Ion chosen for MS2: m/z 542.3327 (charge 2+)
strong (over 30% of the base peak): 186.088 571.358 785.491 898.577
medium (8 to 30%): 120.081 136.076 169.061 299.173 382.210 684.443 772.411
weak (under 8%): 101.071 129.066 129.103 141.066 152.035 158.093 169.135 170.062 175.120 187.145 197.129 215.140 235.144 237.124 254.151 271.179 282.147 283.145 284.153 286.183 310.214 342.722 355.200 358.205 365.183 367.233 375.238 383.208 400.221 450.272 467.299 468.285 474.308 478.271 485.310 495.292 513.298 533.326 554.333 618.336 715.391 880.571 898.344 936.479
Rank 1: GQITIPVTVR [99%]
Mods: none
Molecular formula: C48H86N14O14
Calculated monoisotopic mass: 1082.6448 Da
Precursor error: +5.6 ppm
Bonds covered: 7 of 9
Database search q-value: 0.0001
Protein: AbrB/MazE/SpoVT family DNA-binding domain-containing protein (GFC01_16060, A0A6N7IUE6)
Neutral mass: 1082.651 Da
Residues the ladder does not order: G1-Q2, T8-V9
Peak identities:
| m/z | ion |
|---|---|
| 571.358 | y5 |
| 785.491 | y7 |
| 186.088 | b2 |
| 898.577 | y8 |
| 684.443 | y6 |
| 169.061 | b2-NH3 |
| 382.210 | b4-H2O |
| 299.173 | b3 |
| 400.221 | b4 |
| 175.120 | y1 |
| 495.292 | b5-H2O |
| 215.140 | IT internal |
| 554.333 | y5-NH3 |
| 197.129 | PV internal |
| 286.183 | y5++ |
| 310.214 | IPV internal |
| 187.145 | IT-CO internal |
| 158.093 | a2 |
| 880.571 | y8-H2O |
| 375.238 | y3 |
| 169.135 | PV-CO internal |
| 271.179 | a3 |
| 474.308 | y4 |
| 533.326 | precursor-H2O++ |
| 101.071 | immonium Q |
| 342.722 | y6++ |
| 282.147 | b3-NH3 |

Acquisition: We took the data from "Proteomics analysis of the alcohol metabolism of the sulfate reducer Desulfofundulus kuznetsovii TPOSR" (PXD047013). This sample is of Desulfofundulus sp. TPOSR origin. Sample details: strain: TPOSR (DSM 110707); genome: GCF_011393055.1; material: cells; treatment: lactate (20 mM) as electron donor; time: mid-exponential phase. The digest was prepared with trypsin. Spectra from Orbitrap Exploris 480, fragmentation method HCD.